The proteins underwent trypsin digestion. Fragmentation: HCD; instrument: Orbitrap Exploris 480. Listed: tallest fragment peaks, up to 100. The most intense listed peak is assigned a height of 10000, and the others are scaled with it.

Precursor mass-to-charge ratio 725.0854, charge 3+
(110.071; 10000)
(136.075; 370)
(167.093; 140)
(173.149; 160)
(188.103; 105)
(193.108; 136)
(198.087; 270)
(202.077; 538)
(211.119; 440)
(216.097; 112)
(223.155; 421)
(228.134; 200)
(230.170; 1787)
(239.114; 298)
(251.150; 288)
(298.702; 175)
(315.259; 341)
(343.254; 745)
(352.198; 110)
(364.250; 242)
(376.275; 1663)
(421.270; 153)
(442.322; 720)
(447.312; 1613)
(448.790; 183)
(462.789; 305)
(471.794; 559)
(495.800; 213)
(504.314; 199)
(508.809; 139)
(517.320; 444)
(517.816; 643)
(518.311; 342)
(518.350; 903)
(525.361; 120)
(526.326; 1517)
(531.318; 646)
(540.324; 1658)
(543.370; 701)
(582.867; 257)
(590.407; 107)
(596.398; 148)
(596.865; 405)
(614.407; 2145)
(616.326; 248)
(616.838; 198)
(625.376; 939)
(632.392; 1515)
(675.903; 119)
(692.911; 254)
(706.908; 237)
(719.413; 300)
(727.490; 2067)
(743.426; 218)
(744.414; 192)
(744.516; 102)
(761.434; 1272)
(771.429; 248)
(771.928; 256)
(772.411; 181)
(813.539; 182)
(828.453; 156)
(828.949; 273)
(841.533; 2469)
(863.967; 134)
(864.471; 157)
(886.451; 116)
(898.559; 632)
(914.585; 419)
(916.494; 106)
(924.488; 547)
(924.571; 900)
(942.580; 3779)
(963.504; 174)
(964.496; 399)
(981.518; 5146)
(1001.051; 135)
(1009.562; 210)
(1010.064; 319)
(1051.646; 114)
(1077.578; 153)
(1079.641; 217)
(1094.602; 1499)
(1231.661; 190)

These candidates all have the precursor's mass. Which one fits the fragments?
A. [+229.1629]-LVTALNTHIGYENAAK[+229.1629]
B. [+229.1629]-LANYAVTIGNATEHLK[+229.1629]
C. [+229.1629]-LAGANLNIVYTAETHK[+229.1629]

Candidate A: [+229.1629]-LVTALNTHIGYENAAK[+229.1629]. Matches among the b and y ions: 23 for A, 2 for B and 3 for C.

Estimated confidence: confident, 99%
Peak annotations:
| m/z | ion |
|---|---|
| 376.275 | y1 |
| 447.312 | y2 |
| 518.350 | y3 |
| 632.392 | y4 |
| 761.434 | y5 |
| 981.518 | y7 |
| 1094.602 | y8 |
| 1231.661 | y9 |
| 343.254 | b1 |
| 442.322 | b2 |
| 543.370 | b3 |
| 614.407 | b4 |
| 727.490 | b5 |
| 841.533 | b6 |
| 942.580 | b7 |
| 1079.641 | b8 |
| 540.324 | b8^2 |
| 596.865 | b9^2 |
| 625.376 | b10^2 |
| 706.908 | b11^2 |
| 771.429 | b12^2 |
| 828.453 | b13^2 |
| 863.967 | b14^2 |
| 743.426 | y5-18 |
| 744.414 | y5-17 |
| 963.504 | y7-18 |
| 964.496 | y7-17 |
| 1077.578 | y8-17 |
| 525.361 | b3-18 |
| 596.398 | b4-18 |
| 924.571 | b7-18 |
| 531.318 | b8-18^2 |
| 315.259 | a1 |
| 813.539 | a6 |
| 914.585 | a7 |
| 1051.646 | a8 |
| 719.413 | precursor-17^3 |
| 188.103 | internal-NT-28 |
| 198.087 | internal-NT-18 |
| 211.119 | internal-TH-28 |
| 216.097 | internal-NT |
| 223.155 | internal-HI-28 |
| 228.134 | internal-LN |
| 239.114 | internal-TH |
| 251.150 | internal-HI |
| 352.198 | internal-THI |
| 110.071 | immonium H |
| 136.075 | immonium Y |
| 230.170 | tag ion |
| 771.928 | b12^2+i |
| 828.949 | b13^2+i |
| 864.471 | b14^2+i |